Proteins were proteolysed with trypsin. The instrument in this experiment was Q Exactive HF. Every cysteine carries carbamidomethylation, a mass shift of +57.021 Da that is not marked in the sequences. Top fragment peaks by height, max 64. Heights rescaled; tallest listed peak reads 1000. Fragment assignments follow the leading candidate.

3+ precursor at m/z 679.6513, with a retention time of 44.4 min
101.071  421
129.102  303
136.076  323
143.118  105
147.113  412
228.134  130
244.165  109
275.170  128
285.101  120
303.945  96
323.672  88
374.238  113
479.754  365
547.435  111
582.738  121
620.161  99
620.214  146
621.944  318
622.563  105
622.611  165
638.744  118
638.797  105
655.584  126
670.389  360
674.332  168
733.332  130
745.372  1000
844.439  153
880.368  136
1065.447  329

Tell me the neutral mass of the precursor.
Result 2035.932 Da; calc: (m/z − 1.00728) × 3.

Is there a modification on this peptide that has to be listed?
Yes, it bears oxidation on M1 and oxidation on M11.

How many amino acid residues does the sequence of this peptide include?
17 residues long.

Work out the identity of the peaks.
{"147.11": "y1 +K", "275.17": "y2 +Q", "374.24": "y3 +V", "733.33": "y6 +DED", "880.37": "y7 +M[Oxidation]", "1065.45": "y9 +GQ", "285.10": "b2 +M[Oxidation]H", "674.33": "b5 +LLY", "745.37": "b6 +A", "844.44": "b7 +V", "129.10": "y1-H2O", "228.13": "internal VQ", "101.07": "Q immonium", "136.08": "Y immonium"}

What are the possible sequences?
M[Oxidation]HLLYAVQGQM[Oxidation]DEDVQK
Reliability: 0.99

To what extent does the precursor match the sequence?
Compared with the calculated m/z (679.6520), the error amounts to -1.1 ppm.

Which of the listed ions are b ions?
b2, b5, b6 and b7.

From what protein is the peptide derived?
Ankycorbin (Rai14, Q9EP71), residues 947 to 963.

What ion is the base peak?
m/z 745.372 represents b6, namely the first 6 residues (MHLLYA), charge 1+.